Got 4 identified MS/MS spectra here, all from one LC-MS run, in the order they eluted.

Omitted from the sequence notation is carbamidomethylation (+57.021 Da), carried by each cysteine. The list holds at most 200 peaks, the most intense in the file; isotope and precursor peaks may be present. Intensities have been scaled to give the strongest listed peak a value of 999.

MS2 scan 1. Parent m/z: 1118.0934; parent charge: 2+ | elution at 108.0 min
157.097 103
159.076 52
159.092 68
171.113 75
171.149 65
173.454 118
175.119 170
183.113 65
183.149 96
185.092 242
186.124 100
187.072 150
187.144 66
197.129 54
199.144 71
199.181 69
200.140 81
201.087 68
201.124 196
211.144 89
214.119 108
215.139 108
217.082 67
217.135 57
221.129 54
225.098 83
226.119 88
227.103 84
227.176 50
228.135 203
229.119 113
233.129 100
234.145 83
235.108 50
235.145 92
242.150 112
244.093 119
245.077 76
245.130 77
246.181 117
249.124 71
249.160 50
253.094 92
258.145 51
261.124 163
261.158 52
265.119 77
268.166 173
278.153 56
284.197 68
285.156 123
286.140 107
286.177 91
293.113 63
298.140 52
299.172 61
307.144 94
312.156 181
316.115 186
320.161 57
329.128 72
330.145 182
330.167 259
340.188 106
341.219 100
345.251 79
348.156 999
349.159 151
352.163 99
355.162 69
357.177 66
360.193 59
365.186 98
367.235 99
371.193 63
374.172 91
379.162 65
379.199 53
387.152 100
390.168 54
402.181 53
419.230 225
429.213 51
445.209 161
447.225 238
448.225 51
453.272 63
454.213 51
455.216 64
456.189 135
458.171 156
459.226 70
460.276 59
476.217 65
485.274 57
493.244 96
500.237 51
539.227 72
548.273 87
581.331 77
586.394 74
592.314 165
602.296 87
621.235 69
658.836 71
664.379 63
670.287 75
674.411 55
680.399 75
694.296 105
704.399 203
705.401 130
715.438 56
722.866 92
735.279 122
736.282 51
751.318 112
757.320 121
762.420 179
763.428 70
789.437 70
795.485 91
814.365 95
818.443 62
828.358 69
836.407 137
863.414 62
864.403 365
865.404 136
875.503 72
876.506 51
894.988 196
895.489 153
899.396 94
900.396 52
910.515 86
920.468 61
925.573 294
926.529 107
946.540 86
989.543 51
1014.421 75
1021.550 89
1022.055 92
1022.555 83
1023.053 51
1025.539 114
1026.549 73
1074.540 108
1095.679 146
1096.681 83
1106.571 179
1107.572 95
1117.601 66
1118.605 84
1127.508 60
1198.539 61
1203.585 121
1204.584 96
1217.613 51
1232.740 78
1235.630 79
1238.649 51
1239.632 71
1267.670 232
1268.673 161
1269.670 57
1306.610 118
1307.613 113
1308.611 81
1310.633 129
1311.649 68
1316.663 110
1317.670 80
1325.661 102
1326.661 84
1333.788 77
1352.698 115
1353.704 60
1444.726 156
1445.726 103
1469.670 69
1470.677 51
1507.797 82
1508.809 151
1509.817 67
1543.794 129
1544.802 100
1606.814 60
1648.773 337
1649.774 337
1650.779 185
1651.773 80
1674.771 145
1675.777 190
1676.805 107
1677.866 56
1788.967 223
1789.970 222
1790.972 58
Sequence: SPYVPGWDTHGLPIELQVVK, 0.90
Elemental formula: C105H159N25O29
Intensity explained: 24%
Cleavages seen: 11 of 19
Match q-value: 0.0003
Source protein: Isoleucine--tRNA ligase (ileS, Q8RH47)
Observed mass: 2234.172 Da
Order not shown by the fragments: S1-P2, P5-D8, G11-L12, P13-I14, L16-Q17, V19-K20
Identified fragments: a2+ 157.097; immonium W 159.092; b2+ 185.092; y2+ 246.181; internal GLP 268.166; a3+ 320.161; b3-H2O+ 330.145; internal PIE 340.188; internal LQV 341.219; y3+ 345.251; b3+ 348.156; b3+ M+1 349.159; internal PYV 360.193; internal ELQ 371.193; a4+ 419.230; b4-H2O+ 429.213; b4+ 447.225; b4+ M+1 448.225; internal LPIE 453.272; internal PGWD 456.189; internal PIELQ 581.331; y5+ 586.394; internal PIELQV 680.399; internal PGWDTH 694.296; y6+ 715.438; y16++ 894.988; y16++ M+1 895.489; y8+ 925.573; y10+ 1095.679; y10+ M+1 1096.681; y11+ 1232.740; y12+ 1333.788; y16+ 1788.967; y16+ M+1 1789.970; y16+ M+2 1790.972

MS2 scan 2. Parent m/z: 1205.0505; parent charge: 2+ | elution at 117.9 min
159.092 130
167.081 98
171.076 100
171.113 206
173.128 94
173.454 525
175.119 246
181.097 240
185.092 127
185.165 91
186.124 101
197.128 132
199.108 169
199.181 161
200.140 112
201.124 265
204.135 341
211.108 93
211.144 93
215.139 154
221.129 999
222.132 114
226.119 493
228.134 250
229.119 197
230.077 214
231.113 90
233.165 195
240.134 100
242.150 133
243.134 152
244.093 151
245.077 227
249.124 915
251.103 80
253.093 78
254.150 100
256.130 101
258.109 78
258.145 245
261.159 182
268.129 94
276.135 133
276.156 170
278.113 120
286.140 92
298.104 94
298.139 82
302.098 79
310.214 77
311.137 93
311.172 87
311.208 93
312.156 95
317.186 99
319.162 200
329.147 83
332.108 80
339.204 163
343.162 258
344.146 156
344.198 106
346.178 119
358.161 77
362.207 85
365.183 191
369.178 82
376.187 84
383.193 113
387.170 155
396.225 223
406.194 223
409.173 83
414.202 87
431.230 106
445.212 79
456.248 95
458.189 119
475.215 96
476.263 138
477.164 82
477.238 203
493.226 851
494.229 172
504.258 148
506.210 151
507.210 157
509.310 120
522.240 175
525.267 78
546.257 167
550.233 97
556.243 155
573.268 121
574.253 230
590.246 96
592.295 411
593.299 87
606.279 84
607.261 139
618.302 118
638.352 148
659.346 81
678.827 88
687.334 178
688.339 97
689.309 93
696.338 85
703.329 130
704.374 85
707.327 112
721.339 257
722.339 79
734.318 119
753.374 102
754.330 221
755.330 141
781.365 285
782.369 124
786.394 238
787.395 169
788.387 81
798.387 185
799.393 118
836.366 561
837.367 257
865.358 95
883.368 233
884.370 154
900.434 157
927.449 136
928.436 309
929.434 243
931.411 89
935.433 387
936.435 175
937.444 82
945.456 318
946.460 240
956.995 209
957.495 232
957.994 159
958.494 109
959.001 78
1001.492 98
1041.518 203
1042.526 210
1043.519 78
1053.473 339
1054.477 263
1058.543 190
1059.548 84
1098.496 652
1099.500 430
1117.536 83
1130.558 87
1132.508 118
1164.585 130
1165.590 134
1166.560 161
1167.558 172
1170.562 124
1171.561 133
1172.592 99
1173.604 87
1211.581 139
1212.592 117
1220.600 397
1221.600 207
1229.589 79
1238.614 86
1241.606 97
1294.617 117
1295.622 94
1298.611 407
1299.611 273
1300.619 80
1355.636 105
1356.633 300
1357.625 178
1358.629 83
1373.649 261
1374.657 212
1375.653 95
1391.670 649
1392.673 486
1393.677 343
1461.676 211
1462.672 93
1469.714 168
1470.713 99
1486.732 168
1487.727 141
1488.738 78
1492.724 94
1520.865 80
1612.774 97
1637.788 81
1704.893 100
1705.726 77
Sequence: TFIDNLDEYSIYVDEVSSDGK, 0.99
Elemental formula: C106H157N23O41
Intensity explained: 32%
Cleavages seen: 15 of 20
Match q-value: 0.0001
Source protein: Permease, YjgP/YjgQ family (HMPREF0397_0166, D5RAD1)
Observed mass: 2408.086 Da
Order not shown by the fragments: T1-F2, N5-E8, G20-K21
Identified fragments: y2-H2O+ 186.124; y2+ 204.135; a2+ 221.129; a2+ M+1 222.132; b2-H2O+ 231.113; b2+ 249.124; y3+ 319.162; internal IDN 343.162; internal VDE 344.146; b3-H2O+ 344.198; internal LDE 358.161; b3+ 362.207; internal FID 376.187; y4+ 406.194; internal IDNL 456.248; internal DNLD 458.189; y5-H2O+ 475.215; b4+ 477.238; y5+ 493.226; y5+ M+1 494.229; internal YVDE 507.210; b5-H2O+ 573.268; b5-NH3+ 574.253; y6+ 592.295; y6+ M+1 593.299; b6-NH3+ 687.334; b6-NH3+ M+1 688.339; y7-H2O+ 703.329; y7+ 721.339; y7+ M+1 722.339; y8+ 836.366; y8+ M+1 837.367; b8-NH3+ 931.411; y9+ 935.433; y9+ M+1 936.435; y9+ M+2 937.444; y10+ 1098.496; y10+ M+1 1099.500; y11+ 1211.581; y11+ M+1 1212.592; y12+ 1298.611; y12+ M+1 1299.611; y12+ M+2 1300.619; y13+ 1461.676; y13+ M+1 1462.672

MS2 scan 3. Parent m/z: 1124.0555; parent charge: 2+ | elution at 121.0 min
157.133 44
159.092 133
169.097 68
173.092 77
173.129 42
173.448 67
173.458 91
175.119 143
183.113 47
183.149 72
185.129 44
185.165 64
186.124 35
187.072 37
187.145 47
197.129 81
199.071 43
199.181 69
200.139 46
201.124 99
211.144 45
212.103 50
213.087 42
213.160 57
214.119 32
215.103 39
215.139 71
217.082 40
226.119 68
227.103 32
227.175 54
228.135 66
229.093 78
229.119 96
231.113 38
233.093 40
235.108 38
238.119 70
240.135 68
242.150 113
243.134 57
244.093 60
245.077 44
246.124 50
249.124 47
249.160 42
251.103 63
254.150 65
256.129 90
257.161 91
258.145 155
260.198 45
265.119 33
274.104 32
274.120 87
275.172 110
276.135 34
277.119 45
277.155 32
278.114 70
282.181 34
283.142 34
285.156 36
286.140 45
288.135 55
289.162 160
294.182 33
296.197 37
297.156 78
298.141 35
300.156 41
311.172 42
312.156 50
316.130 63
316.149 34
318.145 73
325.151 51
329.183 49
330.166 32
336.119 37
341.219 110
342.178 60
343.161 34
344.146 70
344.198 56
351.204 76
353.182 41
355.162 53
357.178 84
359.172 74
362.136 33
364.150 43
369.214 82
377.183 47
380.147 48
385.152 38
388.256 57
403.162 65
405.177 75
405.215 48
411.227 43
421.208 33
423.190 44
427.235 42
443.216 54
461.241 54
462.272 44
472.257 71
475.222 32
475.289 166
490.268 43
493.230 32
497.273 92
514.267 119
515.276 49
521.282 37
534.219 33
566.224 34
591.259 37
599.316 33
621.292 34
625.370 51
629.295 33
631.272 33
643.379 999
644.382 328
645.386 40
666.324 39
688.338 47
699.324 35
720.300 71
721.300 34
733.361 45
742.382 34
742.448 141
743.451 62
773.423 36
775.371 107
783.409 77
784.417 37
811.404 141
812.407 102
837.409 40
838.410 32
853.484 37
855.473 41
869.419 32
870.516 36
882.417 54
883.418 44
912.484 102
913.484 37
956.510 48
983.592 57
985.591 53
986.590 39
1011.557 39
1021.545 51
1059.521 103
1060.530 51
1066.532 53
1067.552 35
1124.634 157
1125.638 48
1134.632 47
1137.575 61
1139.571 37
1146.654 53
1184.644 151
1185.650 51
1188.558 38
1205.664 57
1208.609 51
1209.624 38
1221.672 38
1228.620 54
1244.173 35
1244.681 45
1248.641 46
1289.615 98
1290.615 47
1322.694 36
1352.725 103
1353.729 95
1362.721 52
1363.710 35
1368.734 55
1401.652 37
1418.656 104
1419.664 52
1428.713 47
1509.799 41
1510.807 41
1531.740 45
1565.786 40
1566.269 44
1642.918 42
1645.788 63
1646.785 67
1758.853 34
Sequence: ATYSWEFSEYLQVPASIQK, 0.99
Elemental formula: C105H151N23O32
Intensity explained: 32%
Cleavages seen: 11 of 18
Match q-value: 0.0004
Source protein: Elongation factor G (fusA, Q8R602)
Observed mass: 2246.096 Da
Order not shown by the fragments: A1-T2, Y3-S4, W5-E6, S8-E9, L11-Q12, P14-A15, Q18-K19
Identified fragments: immonium W 159.092; b2+ 173.092; internal PAS-H2O 238.119; internal PAS 256.129; y2-H2O+ 257.161; y2-NH3+ 258.145; y2+ 275.172; internal SIQ-H2O 311.172; b3-H2O+ 318.145; internal SIQ 329.183; internal LQV 341.219; internal SEY-H2O 362.136; internal EFS 364.150; internal PASI 369.214; internal SEY 380.147; internal SWE-H2O 385.152; y3+ 388.256; internal SWE 403.162; b4-H2O+ 405.177; internal YLQ 405.215; b4+ 423.190; y4+ 475.289; internal SEYL 493.230; internal PASIQ 497.273; internal YSWE 566.224; b5-H2O+ 591.259; y6-H2O+ 625.370; y6+ 643.379; y6+ M+1 644.382; y6+ M+2 645.386; b6-H2O+ 720.300; b6-H2O+ M+1 721.300; y7+ 742.448; y7+ M+1 743.451; y14-NH3++ 811.404; y8-NH3+ 853.484; y9+ 983.592; y10+ 1146.654; y12+ 1362.721; y13+ 1509.799; y13+ M+1 1510.807

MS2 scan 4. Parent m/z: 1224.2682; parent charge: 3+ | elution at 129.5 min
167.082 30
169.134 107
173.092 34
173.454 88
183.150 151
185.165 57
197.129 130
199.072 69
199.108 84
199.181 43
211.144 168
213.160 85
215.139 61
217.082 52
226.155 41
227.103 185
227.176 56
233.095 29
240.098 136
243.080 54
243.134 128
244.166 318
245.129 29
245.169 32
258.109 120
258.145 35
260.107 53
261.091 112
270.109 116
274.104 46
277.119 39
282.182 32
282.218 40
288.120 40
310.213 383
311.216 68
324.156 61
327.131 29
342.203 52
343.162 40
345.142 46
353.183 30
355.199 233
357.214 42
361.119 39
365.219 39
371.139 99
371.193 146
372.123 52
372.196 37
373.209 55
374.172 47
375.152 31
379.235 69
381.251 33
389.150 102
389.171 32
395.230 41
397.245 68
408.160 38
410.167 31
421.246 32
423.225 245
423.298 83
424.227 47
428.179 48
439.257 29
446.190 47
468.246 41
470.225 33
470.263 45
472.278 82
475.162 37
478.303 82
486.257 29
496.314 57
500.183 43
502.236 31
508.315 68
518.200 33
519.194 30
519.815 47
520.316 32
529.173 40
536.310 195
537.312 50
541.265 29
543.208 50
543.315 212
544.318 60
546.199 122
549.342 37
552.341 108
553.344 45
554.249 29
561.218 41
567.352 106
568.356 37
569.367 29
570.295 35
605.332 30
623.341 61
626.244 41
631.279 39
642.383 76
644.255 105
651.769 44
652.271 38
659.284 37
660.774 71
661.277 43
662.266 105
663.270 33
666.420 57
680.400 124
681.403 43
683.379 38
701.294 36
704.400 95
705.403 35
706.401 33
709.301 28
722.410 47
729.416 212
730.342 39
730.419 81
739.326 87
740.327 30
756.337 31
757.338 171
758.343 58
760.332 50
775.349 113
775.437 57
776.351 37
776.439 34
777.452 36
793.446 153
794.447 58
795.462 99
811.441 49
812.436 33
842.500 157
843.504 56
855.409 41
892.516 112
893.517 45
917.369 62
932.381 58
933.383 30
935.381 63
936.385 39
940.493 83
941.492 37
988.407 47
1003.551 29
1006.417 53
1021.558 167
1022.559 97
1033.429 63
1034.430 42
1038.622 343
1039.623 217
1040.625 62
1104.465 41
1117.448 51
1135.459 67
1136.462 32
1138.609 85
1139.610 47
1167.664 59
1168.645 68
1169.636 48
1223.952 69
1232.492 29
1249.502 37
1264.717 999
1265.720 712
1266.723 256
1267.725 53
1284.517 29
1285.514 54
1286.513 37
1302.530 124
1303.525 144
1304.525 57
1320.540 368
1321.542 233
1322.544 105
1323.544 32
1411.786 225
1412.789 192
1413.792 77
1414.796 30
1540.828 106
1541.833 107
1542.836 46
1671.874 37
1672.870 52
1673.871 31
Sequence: DTATGDTLCAENAPIVLEQMEFPEPVISVAVEPK, 0.98
Elemental formula: C160H256N38O56S2
Intensity explained: 75%
Cleavages seen: 25 of 33
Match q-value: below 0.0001
Source protein: Elongation factor G (fusA, Q8R602)
Observed mass: 3669.783 Da
Order not shown by the fragments: D1-T2, P14-Q19, P25-V26, P33-K34
Identified fragments: internal PV-CO 169.134; internal TA 173.092; internal PI-CO 183.150; internal IV-CO 185.165; internal PV 197.129; b2-H2O+ 199.072; internal PE-CO 199.108; internal PI 211.144; internal IV 213.160; internal TL 215.139; b2+ 217.082; y2-H2O+ 226.155; internal PE 227.103; internal ME-CO 233.095; internal EQ-H2O 240.098; internal ME-H2O 243.080; internal LE 243.134; y2+ 244.166; internal FP 245.129; y2+ M+1 245.169; internal EQ 258.109; internal SVA 258.145; internal QM 260.107; internal ME 261.091; b3-H2O+ 270.109; internal TGD 274.104; internal EF 277.119; internal API 282.182; b3+ 288.120; internal PIV 310.213; internal PIV M+1 311.216; internal PEP 324.156; internal VLE 342.203; internal ATGD 345.142; internal LEQ-H2O 353.183; y3-H2O+ 355.199; internal SVAV 357.214; internal CAE 361.119; internal EQM-H2O 371.139; internal LEQ 371.193; internal LEQ M+1 372.196; y3+ 373.209; internal EFP 374.172; internal TGDT 375.152; internal APIV 381.251; internal EQM 389.150; b4+ 389.171; internal PVIS 397.245; internal MEF 408.160; internal PEPV 423.225; internal PIVL 423.298; internal PEPV M+1 424.227; b5-H2O+ 428.179; internal EPVI 439.257; b5+ 446.190; internal VLEQ 470.263; y4+ 472.278; internal CAEN 475.162; internal PVISV 496.314; internal LEQM 502.236; y10++ 519.815; y10++ M+1 520.316; internal PEPVI 536.310; internal PEPVI M+1 537.312; b6-H2O+ 543.208; y5+ 543.315; y5+ M+1 544.318; internal PIVLE 552.341; internal PIVLE M+1 553.344; b6+ 561.218; internal PVISVA 567.352; internal PVISVA M+1 568.356; internal PEPVIS 623.341; y6+ 642.383; b7-H2O+ 644.255; b7+ 662.266; b7+ M+1 663.270; internal PIVLEQ 680.400; internal PIVLEQ M+1 681.403; y7+ 729.416; y7+ M+1 730.419; b8-H2O+ 757.338; b8-H2O+ M+1 758.343; b8+ 775.349; b8+ M+1 776.351; y8+ 842.500; y8+ M+1 843.504; b9-H2O+ 917.369; b9+ 935.381; b9+ M+1 936.385; b10-H2O+ 988.407; b10+ 1006.417; y10+ 1038.622; y10+ M+1 1039.623; y10+ M+2 1040.625; b11-H2O+ 1117.448; b11+ 1135.459; b11+ M+1 1136.462; y11+ 1167.664; b12+ 1249.502; y12+ 1264.717; y12+ M+1 1265.720; y12+ M+2 1266.723; y12+ M+3 1267.725; b13-H2O+ 1302.530; b13-NH3+ 1303.525; b13-NH3+ M+1 1304.525; b13+ 1320.540; b13+ M+1 1321.542; b13+ M+2 1322.544; b13+ M+3 1323.544; y13+ 1411.786; y13+ M+1 1412.789; y13+ M+2 1413.792; y13+ M+3 1414.796; y14+ 1540.828; y14+ M+1 1541.833; y14+ M+2 1542.836; y15+ 1671.874; y15+ M+1 1672.870; y15+ M+2 1673.871

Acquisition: The sample is from Fusobacterium nucleatum subsp. nucleatum ATCC 23726. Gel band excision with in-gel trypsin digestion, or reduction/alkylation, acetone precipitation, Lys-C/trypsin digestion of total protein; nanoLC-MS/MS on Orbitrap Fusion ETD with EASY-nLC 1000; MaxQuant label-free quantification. Sample details: strain: ATCC 23726; material: cells; genome: NZ_CP028109.1. Digestion: trypsin. Fragmentation was carried out by HCD, with Orbitrap Fusion as the instrument.